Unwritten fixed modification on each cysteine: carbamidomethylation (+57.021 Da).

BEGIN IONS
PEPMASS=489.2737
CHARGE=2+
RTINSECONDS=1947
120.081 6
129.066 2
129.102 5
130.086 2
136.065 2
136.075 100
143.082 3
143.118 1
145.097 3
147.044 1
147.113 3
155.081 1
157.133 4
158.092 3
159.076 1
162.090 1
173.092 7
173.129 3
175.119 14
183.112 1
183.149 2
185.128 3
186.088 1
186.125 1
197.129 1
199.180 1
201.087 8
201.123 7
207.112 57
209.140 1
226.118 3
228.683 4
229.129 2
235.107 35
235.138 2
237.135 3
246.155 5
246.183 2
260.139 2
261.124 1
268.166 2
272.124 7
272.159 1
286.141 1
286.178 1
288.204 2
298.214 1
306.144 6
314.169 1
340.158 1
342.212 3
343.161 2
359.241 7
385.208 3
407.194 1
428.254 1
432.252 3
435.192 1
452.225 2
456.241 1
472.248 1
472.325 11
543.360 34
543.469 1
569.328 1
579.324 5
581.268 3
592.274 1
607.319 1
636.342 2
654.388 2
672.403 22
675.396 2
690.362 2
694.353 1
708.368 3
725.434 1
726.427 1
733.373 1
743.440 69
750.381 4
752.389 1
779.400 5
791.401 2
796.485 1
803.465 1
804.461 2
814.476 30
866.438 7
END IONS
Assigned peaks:
136.075 → Y immonium
143.082 → internal AA
157.133 → internal AL-CO
158.092 → y1-NH3
173.092 → internal AE-CO
175.119 → y1
185.128 → internal AL
201.087 → internal AE
207.112 → a2
229.129 → y2-NH3
235.107 → b2
246.155 → y2
272.124 → internal AAE
298.214 → internal ALL
306.144 → b3
314.169 → internal EAL
342.212 → y3-NH3
343.161 → internal AAEA
359.241 → y3
385.208 → internal AEAL
472.325 → y4
543.360 → y5
654.388 → y6-H2O
672.403 → y6
725.434 → y7-H2O
743.440 → y7
814.476 → y8
Suggested sequence: YAAEALLAR
Confidence: near certain, 99%
Lower-ranked matches: none
Mods: none
Calculated mass: 976.5342 Da
Error: -1.4 ppm
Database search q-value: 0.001
Precursor neutral mass: 976.533 Da
Order not fixed by the main ion series: none

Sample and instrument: Enzyme used for proteolysis: trypsin. Instrument: Q Exactive HF (fragmentation by HCD).